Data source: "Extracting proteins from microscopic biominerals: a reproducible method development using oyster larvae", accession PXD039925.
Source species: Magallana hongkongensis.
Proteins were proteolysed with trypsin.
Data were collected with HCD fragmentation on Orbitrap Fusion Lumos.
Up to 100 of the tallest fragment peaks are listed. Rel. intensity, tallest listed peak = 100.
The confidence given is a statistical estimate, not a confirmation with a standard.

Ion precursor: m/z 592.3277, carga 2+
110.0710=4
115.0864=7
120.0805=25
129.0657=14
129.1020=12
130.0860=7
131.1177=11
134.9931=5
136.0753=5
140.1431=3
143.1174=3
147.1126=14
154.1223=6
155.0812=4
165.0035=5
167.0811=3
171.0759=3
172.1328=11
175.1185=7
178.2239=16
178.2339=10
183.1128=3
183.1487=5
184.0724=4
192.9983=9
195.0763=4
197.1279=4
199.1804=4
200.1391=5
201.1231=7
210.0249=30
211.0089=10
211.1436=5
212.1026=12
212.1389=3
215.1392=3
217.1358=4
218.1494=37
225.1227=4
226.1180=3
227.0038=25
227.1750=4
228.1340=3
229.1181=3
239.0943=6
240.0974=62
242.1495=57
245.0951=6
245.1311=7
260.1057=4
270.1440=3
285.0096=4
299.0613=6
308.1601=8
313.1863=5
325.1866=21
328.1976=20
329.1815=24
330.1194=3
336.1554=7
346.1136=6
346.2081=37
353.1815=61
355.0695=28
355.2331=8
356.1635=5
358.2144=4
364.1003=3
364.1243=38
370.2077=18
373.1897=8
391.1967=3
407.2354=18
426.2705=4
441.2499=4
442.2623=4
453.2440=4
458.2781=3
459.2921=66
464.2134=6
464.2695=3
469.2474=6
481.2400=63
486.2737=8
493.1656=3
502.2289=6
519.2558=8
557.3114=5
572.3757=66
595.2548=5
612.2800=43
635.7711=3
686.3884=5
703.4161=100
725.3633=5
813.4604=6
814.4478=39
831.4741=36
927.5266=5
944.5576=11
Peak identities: y1 +K = 147.1126, y2 +A = 218.1494, y3 +Q = 346.2081, y4 +L = 459.2921, y5 +L = 572.3757, y6 +M = 703.4161, y7 +Q = 831.4741, y8 +L = 944.5576, b2 +(-17.03)-QQ = 240.0974, b3 +L = 353.1815, b4 +Q = 481.2400, b5 +M = 612.2800, b6 +L = 725.3633, y1-18 = 129.1020, y1-17 = 130.0860, y2-18 = 200.1391, y2-17 = 201.1231, y3-18 = 328.1976, y3-17 = 329.1815, y4-17 = 442.2623, y6-17 = 686.3884, y7-17 = 814.4478, y8-17 = 927.5266, y8-17^2 = 464.2695, b3-17 = 336.1554, b4-17 = 464.2134, b5-17 = 595.2548, a2 = 212.1026, a3 = 325.1866, a4 = 453.2440, internal-LL-28 = 199.1804, internal-ML-28 = 217.1358, internal-LL = 227.1750, internal-QL = 242.1495, internal-ML = 245.1311, internal-QM = 260.1057, internal-LQA = 313.1863, internal-LLQ = 355.2331, internal-MLL = 358.2144, internal-QLQ = 370.2077, internal-LQM = 373.1897, internal-LLQA = 426.2705, internal-LQML = 486.2737
Peptide: (-17.03)-QQLQMLLQAK
Match confidence: very strong
Mods: cyclisation to pyroglutamate on the N-terminus; Molecular formula: C52H90N14O15S; Monoisotopic mass: 1182.6431 Da; Precursor mass error: -1.9 ppm; Bond coverage: 8 of 9; Residues the ladder does not order: Q1-Q2